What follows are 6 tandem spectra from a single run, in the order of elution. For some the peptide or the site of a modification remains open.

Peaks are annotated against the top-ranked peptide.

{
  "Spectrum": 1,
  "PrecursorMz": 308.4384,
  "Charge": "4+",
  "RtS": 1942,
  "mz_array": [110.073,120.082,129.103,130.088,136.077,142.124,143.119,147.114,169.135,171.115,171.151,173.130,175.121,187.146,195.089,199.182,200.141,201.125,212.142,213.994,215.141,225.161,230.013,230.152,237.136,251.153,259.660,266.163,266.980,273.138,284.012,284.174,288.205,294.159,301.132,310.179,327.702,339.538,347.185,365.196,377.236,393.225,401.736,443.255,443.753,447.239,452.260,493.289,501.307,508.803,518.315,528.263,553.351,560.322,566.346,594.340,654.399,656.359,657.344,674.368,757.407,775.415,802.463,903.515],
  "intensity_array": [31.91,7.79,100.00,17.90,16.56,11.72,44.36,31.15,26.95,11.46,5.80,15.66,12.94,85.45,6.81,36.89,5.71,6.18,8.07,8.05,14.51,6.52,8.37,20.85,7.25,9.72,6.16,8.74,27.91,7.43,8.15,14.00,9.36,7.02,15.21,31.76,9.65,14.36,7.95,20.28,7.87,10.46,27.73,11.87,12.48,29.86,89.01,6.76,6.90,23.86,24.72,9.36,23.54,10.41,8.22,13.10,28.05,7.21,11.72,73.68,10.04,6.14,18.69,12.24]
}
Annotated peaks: 147.114 is y1 +K | 310.179 is y2 +Y | 447.239 is y3 +H | 560.322 is y4 +L | 674.368 is y5 +N | 802.463 is y6 +K | 401.736 is y6^2 | 903.515 is y7 +T | 452.260 is y7^2 | 508.803 is y8^2 +I | 339.538 is y8^3 | 377.236 is y9^3 +I | 215.141 is b2 +TI | 129.103 is y1-H2O | 130.088 is y1-NH3 | 657.344 is y5-NH3 | 393.225 is y6-NH3^2 | 443.255 is y7-H2O^2 | 187.146 is a2 | 212.142 is internal TK-H2O | 230.152 is internal TK | 251.153 is internal LH | 273.138 is internal HY-CO | 301.132 is internal HY | 365.196 is internal NLH | 493.289 is internal KNLH | 528.263 is internal NLHY | 110.073 is H immonium | 136.077 is Y immonium | 443.753 is y7-H2O^2 13C
Candidates, best first:
1. TIITKNLHYK [0.99]
Precursor mass error: +9.1 ppm
Intensity explained: 63%
Taxon: Homo sapiens

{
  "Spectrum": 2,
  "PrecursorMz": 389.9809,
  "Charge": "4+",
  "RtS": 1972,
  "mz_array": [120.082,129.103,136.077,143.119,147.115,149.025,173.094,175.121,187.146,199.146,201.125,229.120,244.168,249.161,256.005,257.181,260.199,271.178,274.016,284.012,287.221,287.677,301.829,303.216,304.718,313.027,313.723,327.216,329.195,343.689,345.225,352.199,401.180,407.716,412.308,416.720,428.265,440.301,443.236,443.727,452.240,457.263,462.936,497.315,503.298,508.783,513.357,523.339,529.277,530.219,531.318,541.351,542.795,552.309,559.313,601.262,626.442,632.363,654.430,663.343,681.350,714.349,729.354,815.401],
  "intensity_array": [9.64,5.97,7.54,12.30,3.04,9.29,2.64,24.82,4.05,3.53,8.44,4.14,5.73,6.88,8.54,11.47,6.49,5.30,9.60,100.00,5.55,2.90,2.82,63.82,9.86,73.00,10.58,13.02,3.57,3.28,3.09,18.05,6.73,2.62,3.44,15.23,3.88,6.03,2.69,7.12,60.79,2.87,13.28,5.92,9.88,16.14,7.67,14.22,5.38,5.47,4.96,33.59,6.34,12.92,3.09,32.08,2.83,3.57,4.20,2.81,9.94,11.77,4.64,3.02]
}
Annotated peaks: 175.121 is y1 +R | 303.216 is y2 +K | 287.677 is y4^2 +RD | 352.199 is y5^2 +E | 416.720 is y6^2 +E | 452.240 is y7^2 +A | 301.829 is y7^3 | 508.783 is y8^2 +I | 462.936 is y11^3 +RLT | 327.216 is b3 +GIR | 440.301 is b4 +L | 541.351 is b5 +T | 271.178 is b5^2 | 654.430 is b6 +I | 343.689 is y5-NH3^2 | 815.401 is y6-NH3 | 407.716 is y6-H2O^2 | 443.236 is y7-H2O^2 | 443.727 is y7-NH3^2 | 523.339 is b5-H2O | 143.119 is a2 | 412.308 is a4 | 513.357 is a5 | 626.442 is a6 | 401.180 is internal ERD | 529.277 is internal ERDK
Candidates, best first:
1. GIRLTIAEERDKR [0.99]
Precursor mass error: +9.7 ppm
Intensity explained: 45%

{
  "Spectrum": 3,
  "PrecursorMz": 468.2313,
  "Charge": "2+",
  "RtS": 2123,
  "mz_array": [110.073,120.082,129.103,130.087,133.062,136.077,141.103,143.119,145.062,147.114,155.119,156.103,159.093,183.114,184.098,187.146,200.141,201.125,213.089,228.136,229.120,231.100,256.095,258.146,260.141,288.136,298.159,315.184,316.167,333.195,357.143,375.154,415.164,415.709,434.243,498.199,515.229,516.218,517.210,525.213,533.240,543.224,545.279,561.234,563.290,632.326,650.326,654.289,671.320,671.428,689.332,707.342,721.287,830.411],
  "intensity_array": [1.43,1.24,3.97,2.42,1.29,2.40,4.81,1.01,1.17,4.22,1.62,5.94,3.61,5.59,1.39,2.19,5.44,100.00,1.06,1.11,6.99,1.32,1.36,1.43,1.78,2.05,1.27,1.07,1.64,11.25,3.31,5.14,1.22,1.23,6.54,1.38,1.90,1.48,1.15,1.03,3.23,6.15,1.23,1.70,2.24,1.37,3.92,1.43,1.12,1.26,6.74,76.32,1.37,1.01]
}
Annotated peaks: 147.114 is y1 +K | 333.195 is y2 +W | 434.243 is y3 +T | 563.290 is y4 +E | 650.326 is y5 +S | 707.342 is y6 +G | 229.120 is b2 +N(deam)I | 129.103 is y1-H2O | 130.087 is y1-NH3 | 315.184 is y2-H2O | 316.167 is y2-NH3 | 545.279 is y4-H2O | 689.332 is y6-H2O | 201.125 is a2 | 258.146 is a3 | 145.062 is internal GS | 213.089 is internal ET-H2O | 231.100 is internal ET | 260.141 is internal TW-CO | 288.136 is internal TW | 375.154 is internal GSET | 159.093 is W immonium
Candidates, best first:
1. N(deam)IGSETWK [0.99]
Precursor mass error: +9.0 ppm
Intensity explained: 78%
Taxon: Homo sapiens

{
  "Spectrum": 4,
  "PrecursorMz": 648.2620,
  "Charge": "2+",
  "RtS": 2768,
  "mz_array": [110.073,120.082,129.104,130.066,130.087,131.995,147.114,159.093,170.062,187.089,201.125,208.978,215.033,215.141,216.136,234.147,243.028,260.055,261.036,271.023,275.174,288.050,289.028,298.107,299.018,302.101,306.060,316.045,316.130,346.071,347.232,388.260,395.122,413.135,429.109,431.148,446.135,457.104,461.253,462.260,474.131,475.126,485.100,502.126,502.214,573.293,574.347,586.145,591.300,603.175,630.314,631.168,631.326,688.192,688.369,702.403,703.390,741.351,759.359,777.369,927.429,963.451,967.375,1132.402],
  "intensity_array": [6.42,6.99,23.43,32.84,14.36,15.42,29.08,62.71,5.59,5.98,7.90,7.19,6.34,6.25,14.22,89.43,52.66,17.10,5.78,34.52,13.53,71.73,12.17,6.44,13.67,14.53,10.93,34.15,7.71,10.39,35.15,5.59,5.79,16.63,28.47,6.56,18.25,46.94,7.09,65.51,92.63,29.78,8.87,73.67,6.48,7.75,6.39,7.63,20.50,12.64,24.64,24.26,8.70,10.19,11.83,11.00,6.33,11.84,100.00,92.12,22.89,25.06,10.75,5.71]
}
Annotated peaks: 147.114 is y1 +K | 234.147 is y2 +S | 347.232 is y3 +L | 462.260 is y4 +D | 591.300 is y5 +E | 777.369 is y7 +EG | 963.451 is y8 +W | 129.104 is y1-H2O | 130.087 is y1-NH3 | 216.136 is y2-H2O | 573.293 is y5-H2O | 630.314 is y6-H2O | 759.359 is y7-H2O | 1132.402 is b9-NH3 | 302.101 is internal GED | 431.148 is internal EGED | 159.093 is W immonium
Candidates, best first:
1. (carb)-Q(deam)C(cam)WEGEDLSK [0.80]
2. (carb)-QC(cam)WEGEDLSK at M+1 [0.10]
Taxon: Homo sapiens

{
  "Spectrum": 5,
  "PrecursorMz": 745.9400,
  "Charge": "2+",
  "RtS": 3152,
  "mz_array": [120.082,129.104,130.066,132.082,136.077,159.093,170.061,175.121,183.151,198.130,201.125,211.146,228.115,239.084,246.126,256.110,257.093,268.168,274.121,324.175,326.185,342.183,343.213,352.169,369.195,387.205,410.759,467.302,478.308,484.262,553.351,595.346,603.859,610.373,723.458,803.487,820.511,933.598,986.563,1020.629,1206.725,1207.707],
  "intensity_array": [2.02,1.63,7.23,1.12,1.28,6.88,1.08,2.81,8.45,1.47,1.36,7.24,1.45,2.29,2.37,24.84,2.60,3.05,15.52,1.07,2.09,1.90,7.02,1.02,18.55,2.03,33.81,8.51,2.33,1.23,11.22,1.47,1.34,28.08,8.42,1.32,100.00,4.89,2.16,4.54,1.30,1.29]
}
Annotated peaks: 175.121 is y1 +R | 343.213 is y3 +PA | 553.351 is y5 +PI | 610.373 is y6 +G | 723.458 is y7 +L | 820.511 is y8 +P | 410.759 is y8^2 | 933.598 is y9 +I | 467.302 is y9^2 | 1020.629 is y10 +S | 603.859 is y11^2 +W | 326.185 is y3-NH3 | 803.487 is y8-NH3 | 595.346 is y11-NH3^2 | 268.168 is b2-NH3 | 129.104 is a1 | 183.151 is internal IP-CO | 201.125 is internal SI | 211.146 is internal IP | 246.126 is internal WS-CO | 256.110 is internal WS-H2O | 274.121 is internal WS | 369.195 is internal WSI-H2O | 387.205 is internal WSI | 478.308 is internal PLGPI | 484.262 is internal WSIP | 159.093 is W immonium
Candidates, best first:
1. (carb)-LKWSIPLGPIPAR [0.90]
Precursor mass error: -7.7 ppm
Intensity explained: 91%
Taxon: Homo sapiens

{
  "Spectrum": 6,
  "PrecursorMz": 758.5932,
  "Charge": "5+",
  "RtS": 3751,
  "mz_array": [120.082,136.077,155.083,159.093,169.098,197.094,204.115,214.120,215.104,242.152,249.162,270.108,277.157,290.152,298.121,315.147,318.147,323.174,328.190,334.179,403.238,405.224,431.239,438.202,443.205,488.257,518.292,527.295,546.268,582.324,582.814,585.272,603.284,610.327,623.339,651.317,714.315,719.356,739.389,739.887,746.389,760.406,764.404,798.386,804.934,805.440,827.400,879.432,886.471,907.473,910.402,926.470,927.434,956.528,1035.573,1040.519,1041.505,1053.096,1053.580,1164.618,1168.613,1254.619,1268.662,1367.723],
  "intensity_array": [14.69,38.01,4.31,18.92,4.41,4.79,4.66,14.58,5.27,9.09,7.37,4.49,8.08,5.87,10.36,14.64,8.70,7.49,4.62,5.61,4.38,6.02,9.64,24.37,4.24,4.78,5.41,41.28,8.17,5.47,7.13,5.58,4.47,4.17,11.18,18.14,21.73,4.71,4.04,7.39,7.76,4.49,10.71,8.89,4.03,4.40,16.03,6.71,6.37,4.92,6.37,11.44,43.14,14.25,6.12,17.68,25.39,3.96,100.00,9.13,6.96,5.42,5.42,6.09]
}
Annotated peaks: 431.239 is y3 +HFK | 546.268 is y4 +D | 746.389 is y6 +SL | 956.528 is y8 +PL | 1053.580 is y9 +P | 527.295 is y9^2 | 1367.723 is y11 +WQ | 804.934 is y13^2 +LQ | 886.471 is y14^2 +Y | 214.120 is b2 +VN | 651.317 is b6 | 798.386 is b7 +F | 927.434 is b8 +E | 1040.519 is b9 +I | 1254.619 is b11 +VD | 277.157 is y2-NH3 | 1035.573 is y9-H2O | 518.292 is y9-H2O^2 | 1164.618 is y10-NH3 | 582.324 is y10-H2O^2 | 582.814 is y10-NH3^2 | 739.389 is y12-H2O^2 | 739.887 is y12-NH3^2 | 197.094 is b2-NH3 | 910.402 is b8-NH3 | 155.083 is internal PG | 215.104 is internal VD | 242.152 is internal LQ | 315.147 is internal QW | 318.147 is internal PGY | 323.174 is internal PPQ | 328.190 is internal IVD | 334.179 is internal GYL | 438.202 is internal PPQD | 443.205 is internal QWQ | 488.257 is internal PGYLG | 585.272 is internal PPQDF | 714.315 is internal PPQDFE | 120.082 is F immonium | 136.077 is Y immonium | 159.093 is W immonium | 805.440 is y13^2 13C
Candidates, best first:
1. VNPPQDFEIVDPGYLGYLYLQWQPPLSLDHFK [0.90]
Precursor mass error: +9.8 ppm
Intensity explained: 77%
Taxon: Homo sapiens

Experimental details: The analysed material came from Homo sapiens. Protease for the digest: trypsin. Acquired with HCD fragmentation.